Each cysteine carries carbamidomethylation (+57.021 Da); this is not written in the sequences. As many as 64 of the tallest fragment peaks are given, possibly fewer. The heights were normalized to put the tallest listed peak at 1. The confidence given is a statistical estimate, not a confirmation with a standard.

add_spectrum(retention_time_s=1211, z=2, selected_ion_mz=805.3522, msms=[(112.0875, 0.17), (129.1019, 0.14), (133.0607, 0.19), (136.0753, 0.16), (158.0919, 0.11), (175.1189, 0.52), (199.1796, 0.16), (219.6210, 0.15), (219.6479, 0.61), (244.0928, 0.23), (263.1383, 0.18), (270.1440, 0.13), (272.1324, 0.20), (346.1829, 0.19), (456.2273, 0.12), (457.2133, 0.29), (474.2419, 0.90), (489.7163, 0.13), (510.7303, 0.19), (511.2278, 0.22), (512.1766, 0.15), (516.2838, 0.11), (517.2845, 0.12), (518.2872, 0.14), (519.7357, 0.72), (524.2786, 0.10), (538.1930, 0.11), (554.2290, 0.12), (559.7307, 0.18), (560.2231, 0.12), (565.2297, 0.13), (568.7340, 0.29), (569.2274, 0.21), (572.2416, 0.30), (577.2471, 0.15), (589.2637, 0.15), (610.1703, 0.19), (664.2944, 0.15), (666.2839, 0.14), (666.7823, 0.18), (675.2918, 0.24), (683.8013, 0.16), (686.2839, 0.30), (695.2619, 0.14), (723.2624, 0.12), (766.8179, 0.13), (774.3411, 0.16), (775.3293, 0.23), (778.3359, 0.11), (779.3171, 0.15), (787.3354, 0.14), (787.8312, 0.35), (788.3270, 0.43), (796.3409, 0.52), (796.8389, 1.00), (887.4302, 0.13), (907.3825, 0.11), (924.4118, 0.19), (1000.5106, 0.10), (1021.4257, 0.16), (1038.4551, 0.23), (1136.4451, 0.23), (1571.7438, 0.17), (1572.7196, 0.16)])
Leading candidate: NENVDIIANDQGNR plus a potassium ion in place of a proton (+37.956 Da), site not determined
Estimated confidence: 0.90
Lower-ranked matches: -
Observed mass: 1608.690 Da
Fragment matches:
imm(R-NH3) 112.0875
y1-NH3 158.0919
y1 175.1189
b2 244.0928
y2-NH3 272.1324
y3 346.1829
y4-H2O 456.2273
y4-NH3 457.2133
y4 474.2419
y10-NH3^2 568.7340
y5-NH3 572.2416
y10^2 577.2471
y5 589.2637
b5 610.1703
y12-NH3^2 675.2918
y12^2 683.8013
y6-NH3 686.2839
b6 723.2624
y7 774.3411
precursor-H2O^2 796.3409
precursor-NH3^2 796.8389
y8 887.4302
b8 907.3825
y9 1000.5106
b9 1021.4257
b10 1136.4451

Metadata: The material is from Plasmodium falciparum 3D7. Experimental condition: genotype: episomal PfRbx1-myc expression; treatment: Myc-Trap immunoprecipitation; extract: anti-Myc immunoprecipitate eluate. Peptides were produced with trypsin as the protease. Tandem mass spectra were obtained on Q Exactive HF by means of HCD fragmentation.